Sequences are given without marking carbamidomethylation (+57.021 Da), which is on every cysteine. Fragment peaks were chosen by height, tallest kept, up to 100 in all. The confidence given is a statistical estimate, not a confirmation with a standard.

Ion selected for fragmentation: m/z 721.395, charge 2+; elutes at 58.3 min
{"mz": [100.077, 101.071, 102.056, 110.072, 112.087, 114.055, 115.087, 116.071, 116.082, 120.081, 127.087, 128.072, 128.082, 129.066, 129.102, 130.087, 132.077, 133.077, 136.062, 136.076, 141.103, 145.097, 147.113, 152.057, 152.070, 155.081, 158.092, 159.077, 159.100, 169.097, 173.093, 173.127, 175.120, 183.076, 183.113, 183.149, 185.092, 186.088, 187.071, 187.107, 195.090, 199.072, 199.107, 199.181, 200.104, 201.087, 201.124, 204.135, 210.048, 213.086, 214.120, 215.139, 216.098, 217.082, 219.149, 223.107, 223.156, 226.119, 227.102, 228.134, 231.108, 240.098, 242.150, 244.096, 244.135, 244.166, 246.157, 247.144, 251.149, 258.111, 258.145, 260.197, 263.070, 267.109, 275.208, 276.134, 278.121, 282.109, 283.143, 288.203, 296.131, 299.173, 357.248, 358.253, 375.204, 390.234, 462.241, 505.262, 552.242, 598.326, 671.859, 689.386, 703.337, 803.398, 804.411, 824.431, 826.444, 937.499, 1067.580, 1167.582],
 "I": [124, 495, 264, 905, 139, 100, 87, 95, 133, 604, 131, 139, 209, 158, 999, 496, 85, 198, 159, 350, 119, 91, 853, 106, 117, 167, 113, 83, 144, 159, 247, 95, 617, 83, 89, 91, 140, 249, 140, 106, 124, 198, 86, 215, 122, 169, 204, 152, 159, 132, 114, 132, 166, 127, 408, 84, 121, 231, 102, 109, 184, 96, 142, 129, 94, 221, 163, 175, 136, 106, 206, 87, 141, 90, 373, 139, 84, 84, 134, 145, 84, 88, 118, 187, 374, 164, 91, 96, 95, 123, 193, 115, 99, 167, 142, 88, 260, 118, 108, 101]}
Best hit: VFQLQHAIDDKK
Certainty: 99%
PTMs: none; Monoisotopic mass: 1440.7725 Da; Share of listed intensity explained: 37%; Protein match: Nuclear anchorage protein 1 (anc-1, Q9N4M4); Protein's organism: Caenorhabditis elegans; Order not shown by the fragments: L4-Q5
Labelled peaks: immonium Q at 101.07; immonium H at 110.07; immonium F at 120.08; y1-H2O at 129.10; y1-NH3 at 130.09; y1 at 147.11; a2 at 219.15; b2 at 247.14; y2 at 275.21; b3 at 375.20; y3 at 390.23; y4 at 505.26; y10(2+) at 598.33; y11(2+) at 671.86; y6 at 689.39; b7 at 824.43; y7 at 826.44; y9 at 1067.58; b10 at 1167.58

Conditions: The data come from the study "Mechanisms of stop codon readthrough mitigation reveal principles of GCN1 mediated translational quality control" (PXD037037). Species listed for the study: Caenorhabditis elegans and Homo sapiens. The proteins had been digested by trypsin. For these measurements the instrument was Q Exactive HF and fragmentation was done by HCD.